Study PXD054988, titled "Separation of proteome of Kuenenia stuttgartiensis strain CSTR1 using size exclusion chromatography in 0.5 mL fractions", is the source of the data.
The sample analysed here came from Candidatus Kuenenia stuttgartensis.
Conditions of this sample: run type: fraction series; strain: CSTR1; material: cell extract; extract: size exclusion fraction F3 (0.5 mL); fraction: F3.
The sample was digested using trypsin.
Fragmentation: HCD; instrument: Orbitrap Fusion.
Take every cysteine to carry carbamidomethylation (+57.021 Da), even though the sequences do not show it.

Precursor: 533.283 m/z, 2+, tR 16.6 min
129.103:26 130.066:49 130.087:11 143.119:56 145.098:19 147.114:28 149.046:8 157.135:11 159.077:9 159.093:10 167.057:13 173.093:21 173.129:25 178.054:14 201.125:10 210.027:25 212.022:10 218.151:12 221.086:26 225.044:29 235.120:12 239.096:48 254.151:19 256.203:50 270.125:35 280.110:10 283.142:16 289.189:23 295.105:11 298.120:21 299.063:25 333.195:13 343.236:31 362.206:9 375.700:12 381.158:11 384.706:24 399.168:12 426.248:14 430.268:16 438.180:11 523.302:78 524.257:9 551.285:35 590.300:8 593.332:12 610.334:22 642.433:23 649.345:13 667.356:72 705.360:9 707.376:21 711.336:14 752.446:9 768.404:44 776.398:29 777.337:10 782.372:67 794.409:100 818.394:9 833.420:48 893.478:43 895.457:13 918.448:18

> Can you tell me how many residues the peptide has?
10 residues in total.

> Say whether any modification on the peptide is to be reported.
Modifications to report: none.

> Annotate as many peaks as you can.
147.114 = y1 +K | 343.236 = y3 +PV | 430.268 = y4 +S | 593.332 = y5 +Y | 707.376 = y6 +N | 794.409 = y7 +S | 893.478 = y8 +V | 173.093 = b2 +AT | 129.103 = y1-H2O | 130.087 = y1-NH3 | 776.398 = y7-H2O | 254.151 = b3-H2O | 145.098 = a2

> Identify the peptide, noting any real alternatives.
* ATVSNYSPVK 0.99

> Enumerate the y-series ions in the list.
y1, y3, y4, y5, y6, y7 and y8.

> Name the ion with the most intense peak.
The peak at m/z 794.409 comes from y7, that is, the last 7 residues (SNYSPVK), charge 1+.